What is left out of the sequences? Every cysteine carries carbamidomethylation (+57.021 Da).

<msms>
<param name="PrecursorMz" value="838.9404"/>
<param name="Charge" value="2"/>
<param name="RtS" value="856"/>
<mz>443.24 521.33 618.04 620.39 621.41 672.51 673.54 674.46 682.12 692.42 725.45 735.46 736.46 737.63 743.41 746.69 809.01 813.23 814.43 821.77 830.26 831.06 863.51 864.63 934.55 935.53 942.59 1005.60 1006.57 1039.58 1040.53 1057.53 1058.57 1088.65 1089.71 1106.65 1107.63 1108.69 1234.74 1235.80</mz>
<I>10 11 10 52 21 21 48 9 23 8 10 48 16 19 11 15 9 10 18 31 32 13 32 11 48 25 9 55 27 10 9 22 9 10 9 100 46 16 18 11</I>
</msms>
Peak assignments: 521.33: y_4 | 620.39: y_5 | 735.46: y_6 | 863.51: y_7 | 934.55: y_8 | 1005.60: y_9 | 1106.65: y_10 | 1234.74: y_11 | 618.04: y_11^2 | 682.12: y_12^2 | 746.69: y_13^2 | 443.24: b_4 | 672.51: b_6 | 743.41: b_7 | 814.43: b_8 | 942.59: b_9 | 1057.53: b_10 | 1088.65: y_10-H2O | 737.63: y_13-H2O^2 | 725.45: b_7-H2O | 1039.58: b_10-H2O | 830.26: precursor-H2O^2 | 621.41: y_5 isotope | 736.46: y_6 isotope | 864.63: y_7 isotope | 935.53: y_8 isotope | 1006.57: y_9 isotope | 1058.57: b_10 isotope | 1107.63: y_10 isotope | 1235.80: y_11 isotope
Top candidate: ANEQKTAAKDVFQAR
Probability: 0.99
Modifications: none; Intensity explained: 82%; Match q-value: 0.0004; Protein's organism: Bacillus subtilis; Observed mass: 1675.866 Da; Residues whose order the peaks leave open: A1-N2, F12-R15

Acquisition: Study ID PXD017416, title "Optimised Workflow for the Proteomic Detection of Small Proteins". Organism(s): Bacillus subtilis subsp. subtilis str. 168. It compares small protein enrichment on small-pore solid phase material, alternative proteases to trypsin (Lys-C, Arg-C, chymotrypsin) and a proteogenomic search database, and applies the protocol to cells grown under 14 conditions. Sample conditions: strain: 168 trp+; material: cells (intracellular proteins); extract: Arg-C digest; method: LTQ Orbitrap Elite, CID. Digestion: trypsin. Dissociation method: CID. Low-resolution MS/MS; allow 0.5 m/z on fragment masses.